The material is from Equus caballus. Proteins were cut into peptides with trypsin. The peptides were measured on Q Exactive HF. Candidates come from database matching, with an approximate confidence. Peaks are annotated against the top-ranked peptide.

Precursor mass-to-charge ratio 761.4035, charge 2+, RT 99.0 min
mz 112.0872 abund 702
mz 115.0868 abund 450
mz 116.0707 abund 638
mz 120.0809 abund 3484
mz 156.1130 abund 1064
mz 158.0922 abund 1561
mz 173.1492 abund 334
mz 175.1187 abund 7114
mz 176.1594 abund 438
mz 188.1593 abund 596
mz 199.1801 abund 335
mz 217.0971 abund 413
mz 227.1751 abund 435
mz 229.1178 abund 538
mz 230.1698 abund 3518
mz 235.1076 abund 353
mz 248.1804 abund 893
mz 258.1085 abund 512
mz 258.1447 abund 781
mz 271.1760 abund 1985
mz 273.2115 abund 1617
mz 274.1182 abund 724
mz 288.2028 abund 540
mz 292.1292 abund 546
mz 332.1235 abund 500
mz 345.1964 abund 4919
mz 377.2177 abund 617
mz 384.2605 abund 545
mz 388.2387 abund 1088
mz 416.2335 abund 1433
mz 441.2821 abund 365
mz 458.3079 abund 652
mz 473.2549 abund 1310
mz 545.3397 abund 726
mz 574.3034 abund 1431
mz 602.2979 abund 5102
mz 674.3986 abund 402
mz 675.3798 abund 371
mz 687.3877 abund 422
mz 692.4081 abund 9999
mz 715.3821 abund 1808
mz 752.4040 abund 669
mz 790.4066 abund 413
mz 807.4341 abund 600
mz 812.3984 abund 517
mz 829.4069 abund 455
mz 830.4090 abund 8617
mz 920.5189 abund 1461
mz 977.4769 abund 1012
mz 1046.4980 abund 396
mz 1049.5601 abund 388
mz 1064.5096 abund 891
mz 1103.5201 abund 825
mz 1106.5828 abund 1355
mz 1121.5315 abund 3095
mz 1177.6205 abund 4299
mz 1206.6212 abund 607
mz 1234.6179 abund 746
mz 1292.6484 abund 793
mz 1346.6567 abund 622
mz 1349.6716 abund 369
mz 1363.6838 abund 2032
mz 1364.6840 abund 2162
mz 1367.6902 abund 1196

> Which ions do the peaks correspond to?
175.1187 -> y1 +R, 288.2028 -> y2 +L, 458.3079 -> y4 +GL, 545.3397 -> y5 +S, 692.4081 -> y6 +F, 807.4341 -> y7 +D, 920.5189 -> y8 +L, 1049.5601 -> y9 +E, 1106.5828 -> y10 +G, 1177.6205 -> y11 +A, 345.1964 -> b1 +[TMT6plex]-D, 416.2335 -> b2 +A, 473.2549 -> b3 +G, 602.2979 -> b4 +E, 715.3821 -> b5 +L, 830.4090 -> b6 +D, 977.4769 -> b7 +F, 1064.5096 -> b8 +S, 1121.5315 -> b9 +G, 1234.6179 -> b10 +L, 158.0922 -> y1-NH3, 271.1760 -> y2-NH3, 384.2605 -> y3-NH3, 441.2821 -> y4-NH3, 674.3986 -> y6-H2O, 675.3798 -> y6-NH3, 790.4066 -> y7-NH3, 812.3984 -> b6-H2O, 1046.4980 -> b8-H2O, 1103.5201 -> b9-H2O, 388.2387 -> a2, 574.3034 -> a4, 687.3877 -> a5, 1206.6212 -> a10, 752.4040 -> parent-H2O(2+), 199.1801 -> internal LL-CO, 217.0971 -> internal FS-H2O, 227.1751 -> internal LL, 229.1178 -> internal LD, 235.1076 -> internal FS, 258.1085 -> internal AGE, 258.1447 -> internal SGL, 274.1182 -> internal FSG-H2O, 292.1292 -> internal FSG, 112.0872 -> immonium R-NH3, 120.0809 -> immonium F, 230.1698 -> whole tag

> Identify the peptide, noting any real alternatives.
[TMT6plex]-DAGELDFSGLLR (confidence 99%)

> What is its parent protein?
Myosin-binding protein C, fast-type (MYBPC2, A0A3Q2KR66), residues 247 to 258.

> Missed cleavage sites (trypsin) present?
It has none.

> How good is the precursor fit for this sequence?
Computed m/z 761.4092, giving -7.4 ppm error.

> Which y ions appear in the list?
y1, y2, y4, y5, y6, y7, y8, y9, y10 and y11.